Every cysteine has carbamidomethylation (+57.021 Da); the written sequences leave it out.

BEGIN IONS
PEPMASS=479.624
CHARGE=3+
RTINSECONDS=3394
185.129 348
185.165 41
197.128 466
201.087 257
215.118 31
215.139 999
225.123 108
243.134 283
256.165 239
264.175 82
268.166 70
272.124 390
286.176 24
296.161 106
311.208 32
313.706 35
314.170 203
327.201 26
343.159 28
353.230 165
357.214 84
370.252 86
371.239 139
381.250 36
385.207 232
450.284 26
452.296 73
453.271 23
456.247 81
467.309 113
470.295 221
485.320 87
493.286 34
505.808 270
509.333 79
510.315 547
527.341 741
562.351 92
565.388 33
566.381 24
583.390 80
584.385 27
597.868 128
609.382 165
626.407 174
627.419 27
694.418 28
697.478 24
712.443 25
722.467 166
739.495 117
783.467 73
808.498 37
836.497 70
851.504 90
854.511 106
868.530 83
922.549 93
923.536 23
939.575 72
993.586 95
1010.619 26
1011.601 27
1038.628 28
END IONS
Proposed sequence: ELALAAELVPVRR (confident)
Theoretical neutral mass: 1435.8511 Da | Matched intensity: 83% | Source protein: Uncharacterized protein (LMXM_31_0350, E9B2F6) | Residues: 88-100 | Protein's organism: Leishmania mexicana | Neutral mass: 1435.850 Da
Annotation:
185.129 internal-LA
197.128 internal-VP
201.087 internal-AE
215.139 a2
225.123 b2-H2O
243.134 b2
256.165 internal-ALA
264.175 y4²⁺
272.124 internal-AAE
286.176 a3
296.161 b3-H2O
313.706 y5²⁺
314.170 b3
327.201 internal-ALAA
353.230 internal-PVR
370.252 y6²⁺
385.207 internal-LAAE
452.296 internal-VPVR
470.295 y8²⁺
505.808 y9²⁺
509.333 y4-H2O
510.315 y4-NH3
527.341 y4
562.351 y10²⁺
597.868 y11²⁺
609.382 y5-NH3
626.407 y5
722.467 y6-NH3
739.495 y6
851.504 y7-NH3
868.530 y7
922.549 y8-NH3
939.575 y8
993.586 y9-NH3
1010.619 y9

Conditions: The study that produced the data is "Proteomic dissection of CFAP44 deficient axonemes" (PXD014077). Derived from Leishmania mexicana MHOM/GT/2001/U1103. Sample conditions: strain: MHOM/GT/2001/U1103 Cas9 T7; material: flagellar skeletons (axonemes) of promastigotes; genotype: parental (Cas9 T7); extract: detergent- and salt-insoluble flagellar skeleton fraction. Cleavage enzyme: trypsin. Acquisition details: instrument Q Exactive, fragmentation HCD.